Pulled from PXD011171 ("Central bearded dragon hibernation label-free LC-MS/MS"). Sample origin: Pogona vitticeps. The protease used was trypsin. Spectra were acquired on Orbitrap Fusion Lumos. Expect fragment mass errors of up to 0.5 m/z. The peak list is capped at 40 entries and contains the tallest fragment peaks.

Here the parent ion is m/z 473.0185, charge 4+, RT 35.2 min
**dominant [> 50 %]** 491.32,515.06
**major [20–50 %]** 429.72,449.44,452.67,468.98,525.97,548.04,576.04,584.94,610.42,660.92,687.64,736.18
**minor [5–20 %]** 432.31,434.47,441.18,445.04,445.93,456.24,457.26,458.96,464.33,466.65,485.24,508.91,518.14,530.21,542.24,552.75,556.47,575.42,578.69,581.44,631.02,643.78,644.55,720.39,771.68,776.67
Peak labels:
456.24: y4
525.97: y9++
643.78: y11++ +HV
687.64: y12++ +S
736.18: y13++ +P
491.32: y13+++
771.68: y14++ +A
515.06: y14+++
548.04: b10++ or y15+++
Assignment: M[Oxidation]TVAPSHVVRKNPPLAR
Probability: 98%
Chemical formula: C82H141N27O22S
Theoretical neutral mass: 1888.0465 Da
Precursor mass error: -0.9 ppm
Intensity explained: 42%
Bonds covered: 6 of 16
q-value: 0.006
Taxon: Pogona vitticeps
Precursor neutral mass: 1888.045 Da
Stretches of unproven order: M1-V3, H7-V8, V9-P13, P14-R17